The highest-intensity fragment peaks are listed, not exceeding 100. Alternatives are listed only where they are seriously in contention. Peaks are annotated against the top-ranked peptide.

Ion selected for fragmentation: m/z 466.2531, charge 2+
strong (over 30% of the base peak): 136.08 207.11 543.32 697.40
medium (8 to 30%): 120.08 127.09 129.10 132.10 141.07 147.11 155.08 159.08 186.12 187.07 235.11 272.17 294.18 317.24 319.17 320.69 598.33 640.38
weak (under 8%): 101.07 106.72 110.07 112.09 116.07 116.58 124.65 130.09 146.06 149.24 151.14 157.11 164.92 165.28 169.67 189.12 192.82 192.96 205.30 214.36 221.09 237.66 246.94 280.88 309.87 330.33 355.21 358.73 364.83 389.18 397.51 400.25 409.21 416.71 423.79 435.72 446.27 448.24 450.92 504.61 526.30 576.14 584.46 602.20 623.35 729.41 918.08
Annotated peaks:
mz,ion
189.12,y2 +AV
446.27,y4 +TR
543.32,y5 +P
272.17,y5^2+
640.38,y6 +P
320.69,y6^2+
697.40,y7 +G
235.11,b2 +AY
389.18,b4 +GP
526.30,y5-NH3
623.35,y6-NH3
207.11,a2
127.09,GP-CO internal
155.08,GP internal
221.09,YG internal
112.09,imm R-NH3
136.08,imm Y
Possible peptides:
1. AYGPPTRAV (99%)
Mods: none | Formula: C42H66N12O12 | Calculated monoisotopic mass: 930.4923 Da | Intensity explained: 58% | Source protein: WW domain-binding protein 11 (WBP11, Q9Y2W2) | Observed mass: 930.492 Da | Order taken from the database: A1-Y2, T6-R7, A8-V9

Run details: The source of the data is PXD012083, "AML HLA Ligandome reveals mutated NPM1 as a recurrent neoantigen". Taxonomy: Homo sapiens. Recorded for this sample: material: peripheral blood mononuclear cells; clinical group: acute myeloid leukemia; extract: HLA-bound peptides (immunoprecipitation). No protease was used to prepare these peptides. The peptide ions were fragmented by HCD.